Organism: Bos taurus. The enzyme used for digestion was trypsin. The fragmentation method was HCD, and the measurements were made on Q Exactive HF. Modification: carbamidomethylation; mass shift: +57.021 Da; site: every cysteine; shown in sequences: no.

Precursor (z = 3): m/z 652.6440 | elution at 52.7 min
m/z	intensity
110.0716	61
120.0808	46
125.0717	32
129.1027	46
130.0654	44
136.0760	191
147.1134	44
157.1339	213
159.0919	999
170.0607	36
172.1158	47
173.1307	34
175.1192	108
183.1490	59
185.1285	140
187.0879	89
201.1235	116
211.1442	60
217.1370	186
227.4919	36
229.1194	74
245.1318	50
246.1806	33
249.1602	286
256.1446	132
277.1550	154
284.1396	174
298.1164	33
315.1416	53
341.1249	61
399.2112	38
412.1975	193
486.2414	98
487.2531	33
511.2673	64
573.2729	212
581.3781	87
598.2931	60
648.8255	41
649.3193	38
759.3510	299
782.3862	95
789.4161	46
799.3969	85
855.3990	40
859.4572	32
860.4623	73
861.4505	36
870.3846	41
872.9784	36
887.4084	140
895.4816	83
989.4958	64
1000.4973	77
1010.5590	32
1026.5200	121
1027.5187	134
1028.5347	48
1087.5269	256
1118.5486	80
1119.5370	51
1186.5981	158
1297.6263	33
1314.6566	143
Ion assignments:
Imm-H: 110.0716
Imm-W: 159.0919
y1: 175.1192
internal SL: 201.1235
internal WP-CO: 256.1446
internal WP: 284.1396
b3-H2O: 341.1249
y3: 399.2112
internal PWQ: 412.1975
y4: 486.2414
internal PWQV: 511.2673
y5: 573.2729
y11-H2O²⁺: 648.8255
y11-NH3²⁺: 649.3193
y6: 759.3510
y13²⁺: 799.3969
y7-NH3: 870.3846
y7: 887.4084
y8: 1000.4973
y9: 1087.5269
y10: 1186.5981
y11-NH3: 1297.6263
y11: 1314.6566
Proposed sequence: GDWPWQVSLQWSSSHR [confident, 99%]
Modified residues: none
Molecular formula: C89H122N26O25
Share of listed intensity explained: 53%
Backbone bonds with an ion: 11 of 15
Source protein: Transmembrane serine protease 11D (TMPRSS11D, F1N205)
Protein's organism: Bos taurus